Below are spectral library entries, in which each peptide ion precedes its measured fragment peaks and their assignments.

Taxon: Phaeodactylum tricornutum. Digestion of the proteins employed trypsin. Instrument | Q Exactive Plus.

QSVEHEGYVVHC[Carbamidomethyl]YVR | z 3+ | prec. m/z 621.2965
734.337 / 100 y5+
597.280 / 98 y4+
129.102 / 76
136.076 / 68 immonium Y
175.119 / 64 y1+
367.673 / 56 y5++
833.409 / 51 y6+
615.618 / 34 parent-NH3+++
750.302 / 29 b7-NH3+
267.108 / 26 internal EH
198.087 / 26 b2-H2O+
1152.566 / 26 y9+
913.380 / 25
442.697 / 23
1012.451 / 22
1281.603 / 21 y10+
885.388 / 21
130.086 / 21
709.831 / 20 y11++
612.806 / 20
564.245 / 20 b5-NH3+
437.252 / 17 y3+
612.301 / 17
171.076 / 17
147.113 / 16
216.097 / 15 b2+
1013.436 / 11
143.118 / 11
932.467 / 9 y7+
914.368 / 9
244.164 / 9
701.347 / 9
473.557 / 9
173.129 / 9
536.246 / 9
573.259 / 9
204.134 / 8
474.226 / 8
774.354 / 8 y12++
492.233 / 8
141.102 / 8
155.082 / 8
199.070 / 7 b2-NH3+
1111.518 / 7
417.205 / 7 y6++
171.113 / 7
274.186 / 7 y2+
576.783 / 7 y9++
193.096 / 7
984.463 / 7
506.735 / 7
375.664 / 7
197.128 / 6
159.112 / 6
670.350 / 6
615.294 / 6 parent-H2O+++
158.092 / 6 y1-NH3+
680.782 / 6
159.076 / 6
563.255 / 6 b5-H2O+
129.065 / 6
169.096 / 6
456.694 / 6 b8-H2O++
201.122 / 6
Confidence: secure, 99%

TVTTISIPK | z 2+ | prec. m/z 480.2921
173.128 / 100 a2+
244.165 / 35 y2+
86.097 / 35 immonium L/I
72.081 / 25 immonium V
201.123 / 21 b2+
385.207 / 17 b4-H2O+
129.102 / 15 y1-H2O+
70.066 / 15 immonium P
101.071 / 11
74.061 / 10 a1+
84.081 / 9 immonium K-NH3
136.075 / 9
759.459 / 8 y7+
147.113 / 7 y1+
120.081 / 7
84.045 / 6
110.071 / 6
226.155 / 5 y2-H2O+
367.196 / 5
403.218 / 5 b4+
185.165 / 5
128.107 / 5
143.118 / 5
298.175 / 4 internal SIP
203.102 / 4 internal TT
130.086 / 4 y1-NH3+
175.119 / 4
284.160 / 4 b3-H2O+
444.281 / 3 y4+
498.292 / 3 b5-H2O+
204.134 / 3
454.304 / 3
215.138 / 3 internal TI
557.365 / 3 y5+
102.055 / 3
302.171 / 2 b3+
185.092 / 2 internal TT-H2O
658.411 / 2 y6+
155.117 / 2
157.133 / 2
187.143 / 2 internal TI-CO
357.250 / 2 y3+
183.112 / 2 b2-H2O+
200.139 / 2
249.159 / 2
175.107 / 2 internal TT-CO
747.388 / 2
88.040 / 1
462.271 / 1
185.128 / 1
213.159 / 1
197.128 / 1 internal TI-H2O
618.334 / 1
316.186 / 1 internal TTI
209.091 / 1
145.097 / 1
187.107 / 1
169.097 / 1
181.096 / 1
101.108 / 1 immonium K
349.183 / 1
296.196 / 1
157.097 / 1
141.102 / 1
Confidence: secure, 99%